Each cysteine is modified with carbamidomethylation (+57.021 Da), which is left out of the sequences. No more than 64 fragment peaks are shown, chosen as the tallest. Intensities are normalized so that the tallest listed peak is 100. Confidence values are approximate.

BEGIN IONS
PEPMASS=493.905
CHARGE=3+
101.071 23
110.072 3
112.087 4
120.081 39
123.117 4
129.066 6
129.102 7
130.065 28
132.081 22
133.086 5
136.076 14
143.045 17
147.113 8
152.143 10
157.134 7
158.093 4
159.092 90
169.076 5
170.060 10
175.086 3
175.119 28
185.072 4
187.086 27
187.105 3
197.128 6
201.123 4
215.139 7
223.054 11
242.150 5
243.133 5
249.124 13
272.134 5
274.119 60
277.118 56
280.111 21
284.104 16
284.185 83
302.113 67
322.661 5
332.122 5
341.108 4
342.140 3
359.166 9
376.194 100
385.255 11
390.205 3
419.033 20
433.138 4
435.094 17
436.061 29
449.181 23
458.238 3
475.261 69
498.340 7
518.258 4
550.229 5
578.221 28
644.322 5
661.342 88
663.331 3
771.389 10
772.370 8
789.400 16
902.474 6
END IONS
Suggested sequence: DWFEIQWVSNR
Probability: 0.99
Matched intensity: 65%
Bond coverage: 8 of 10
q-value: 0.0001
Organism: Danio rerio
Precursor neutral mass: 1478.693 Da
Order not shown by the fragments: D1-W2, S9-N10
Labelled peaks: y3 = 376.194, Imm-W = 159.092, y5 = 661.342, y4 = 475.261, b2 = 302.113, a2 = 274.119, internal-FE = 277.118, Imm-F = 120.081, b4 = 578.221, y1 = 175.119, b3 = 449.181, Imm-Q = 101.071, y6 = 789.400, b2-H2O = 284.104, internal-FE-CO = 249.124, y6-H2O = 771.389, y3-NH3 = 359.166, y6-NH3 = 772.370, internal-EI-CO = 215.139, internal-IQ = 242.150, y5-NH3^2+ = 322.661, y2-NH3 = 272.134, internal-EI = 243.133, a4 = 550.229, Imm-R-NH3 = 112.087, internal-FEIQ = 518.258, y1-NH3 = 158.093, internal-FEI = 390.205, y4-NH3 = 458.238

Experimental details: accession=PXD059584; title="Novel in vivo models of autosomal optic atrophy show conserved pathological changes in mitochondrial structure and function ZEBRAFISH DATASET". Organism: Danio rerio. The digesting enzyme was trypsin. Instrument | Q Exactive. Multiply charged fragments may be listed at their singly charged m/z, since the data were charge-deconvoluted.